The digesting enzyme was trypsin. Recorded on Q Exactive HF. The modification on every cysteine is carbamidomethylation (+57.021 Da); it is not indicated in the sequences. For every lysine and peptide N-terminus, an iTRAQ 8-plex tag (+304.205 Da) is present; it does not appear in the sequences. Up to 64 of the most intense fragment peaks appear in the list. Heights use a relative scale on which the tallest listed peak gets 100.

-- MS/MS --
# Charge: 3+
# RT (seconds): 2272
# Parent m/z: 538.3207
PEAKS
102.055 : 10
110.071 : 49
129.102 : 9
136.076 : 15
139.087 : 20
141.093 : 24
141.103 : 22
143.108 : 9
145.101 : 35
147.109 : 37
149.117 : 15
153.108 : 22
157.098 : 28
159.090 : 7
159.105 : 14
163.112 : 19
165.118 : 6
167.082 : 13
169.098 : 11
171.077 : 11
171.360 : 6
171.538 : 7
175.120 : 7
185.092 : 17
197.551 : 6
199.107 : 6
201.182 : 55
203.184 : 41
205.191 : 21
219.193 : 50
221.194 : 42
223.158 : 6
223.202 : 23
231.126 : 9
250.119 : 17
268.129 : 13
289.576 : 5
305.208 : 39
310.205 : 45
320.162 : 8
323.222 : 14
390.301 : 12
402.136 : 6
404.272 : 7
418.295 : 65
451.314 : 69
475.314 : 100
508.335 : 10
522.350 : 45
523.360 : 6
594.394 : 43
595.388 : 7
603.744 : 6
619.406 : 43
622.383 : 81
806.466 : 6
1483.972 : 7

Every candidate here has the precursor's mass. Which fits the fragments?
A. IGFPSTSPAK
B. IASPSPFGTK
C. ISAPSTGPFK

Answer: A (IGFPSTSPAK). The number of matched b and y ions is 8 for A, 2 for B and 2 for C.

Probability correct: 0.99
Ions assigned: cleaved tag 305.21; y3++ 310.21; a1 390.30; b1 418.30; y1 451.31; b2 475.31; y2 522.35; y3 619.41; b3 622.38; b5 806.47